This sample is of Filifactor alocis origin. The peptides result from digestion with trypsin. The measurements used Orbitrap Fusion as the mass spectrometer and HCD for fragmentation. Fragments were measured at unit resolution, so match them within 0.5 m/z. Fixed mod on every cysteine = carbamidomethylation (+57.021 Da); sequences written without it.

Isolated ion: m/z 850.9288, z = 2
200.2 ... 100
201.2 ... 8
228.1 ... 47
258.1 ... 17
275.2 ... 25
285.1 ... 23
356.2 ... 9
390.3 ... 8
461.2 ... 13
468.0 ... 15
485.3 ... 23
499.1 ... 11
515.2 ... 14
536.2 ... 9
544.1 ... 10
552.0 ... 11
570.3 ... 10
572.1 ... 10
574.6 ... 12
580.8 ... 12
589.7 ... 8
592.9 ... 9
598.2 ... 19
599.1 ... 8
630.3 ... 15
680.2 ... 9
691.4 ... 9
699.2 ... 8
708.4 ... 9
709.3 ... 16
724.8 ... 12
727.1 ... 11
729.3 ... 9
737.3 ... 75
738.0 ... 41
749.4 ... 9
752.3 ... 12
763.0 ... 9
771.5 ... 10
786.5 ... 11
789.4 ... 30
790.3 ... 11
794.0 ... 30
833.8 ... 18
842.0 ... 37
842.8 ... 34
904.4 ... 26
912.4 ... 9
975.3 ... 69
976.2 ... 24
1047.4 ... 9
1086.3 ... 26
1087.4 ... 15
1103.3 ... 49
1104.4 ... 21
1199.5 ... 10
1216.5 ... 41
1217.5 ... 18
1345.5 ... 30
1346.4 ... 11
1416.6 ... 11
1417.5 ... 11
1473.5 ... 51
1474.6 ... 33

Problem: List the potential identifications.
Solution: NIGAELQADQAEADKK
Confidence: 99%

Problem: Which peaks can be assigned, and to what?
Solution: 275.2: y2 | 390.3: y3 | 461.2: y4 | 789.4: y7 | 904.4: y8 | 975.3: y9 | 1103.3: y10 | 1216.5: y11 | 1345.5: y12 | 1416.6: y13 | 1473.5: y14 | 737.3: y14 2+ | 794.0: y15 2+ | 228.1: b2 | 285.1: b3 | 356.2: b4 | 485.3: b5 | 598.2: b6 | 912.4: b9 | 258.1: y2-NH3 | 1086.3: y10-NH3 | 1199.5: y11-NH3 | 468.0: b5-NH3 | 708.4: b7-H2O | 709.3: b7-NH3 | 200.2: a2 | 570.3: a6 | 842.0: precursor-H2O 2+ | 599.1: b6 M+1 | 790.3: y7 M+1 | 976.2: y9 M+1 | 1087.4: y10-NH3 M+1 | 1104.4: y10 M+1 | 1217.5: y11 M+1 | 1346.4: y12 M+1 | 1417.5: y13 M+1 | 1474.6: y14 M+1